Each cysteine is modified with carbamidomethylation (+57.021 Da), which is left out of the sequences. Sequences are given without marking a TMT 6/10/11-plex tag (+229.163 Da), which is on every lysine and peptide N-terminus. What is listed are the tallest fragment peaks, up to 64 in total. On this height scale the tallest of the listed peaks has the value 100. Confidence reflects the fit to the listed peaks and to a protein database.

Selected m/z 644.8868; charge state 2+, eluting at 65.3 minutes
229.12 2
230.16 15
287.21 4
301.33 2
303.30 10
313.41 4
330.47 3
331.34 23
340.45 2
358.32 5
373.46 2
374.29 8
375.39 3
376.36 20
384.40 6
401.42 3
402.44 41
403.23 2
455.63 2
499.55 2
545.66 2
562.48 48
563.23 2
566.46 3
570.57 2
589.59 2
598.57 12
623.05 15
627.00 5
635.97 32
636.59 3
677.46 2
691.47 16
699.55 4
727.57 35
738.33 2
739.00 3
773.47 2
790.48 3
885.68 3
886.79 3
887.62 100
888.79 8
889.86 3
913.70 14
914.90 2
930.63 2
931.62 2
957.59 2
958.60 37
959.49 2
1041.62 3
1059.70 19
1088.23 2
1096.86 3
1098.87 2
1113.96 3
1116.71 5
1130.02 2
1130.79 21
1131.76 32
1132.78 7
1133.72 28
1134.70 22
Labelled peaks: y1 (376.36), y2 (562.48), y3 (691.47), y4 (790.48), y5 (887.62), y6 (958.60), b1 (331.34), b2 (402.44), b3 (499.55), b4 (598.57), b5 (727.57), b6 (913.70), y1-H2O (358.32), y4-NH3 (773.47), b2-H2O (384.40), a1 (303.30), a2 (374.29), a5 (699.55), parent-H2O²⁺ (635.97), y5 13C (888.79), b6 13C (914.90), y6 13C (959.49)
Best match: TAPVEWK (confidence 99%)
Modifications: only the fixed ones; Molecular formula: C55[13C]8H99N11[15N]2O15; Calculated monoisotopic mass: 1287.7593 Da; Precursor mass error: -0.2 ppm; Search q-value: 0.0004; Protein match: Obscurin (Obscn, A2AAJ9); Residues whose order the peaks leave open: none

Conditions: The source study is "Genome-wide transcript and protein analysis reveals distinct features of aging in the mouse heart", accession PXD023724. Source organism: Mus musculus. Recorded for this sample: strain: Diversity Outbred; material: heart; mixed in run: 10 mice of ages 6, 12 and 18 months, both sexes. Proteins were subjected to digestion with trypsin. Acquired on Orbitrap Fusion with CID. The fragment scans are low resolution (about ±0.5 m/z).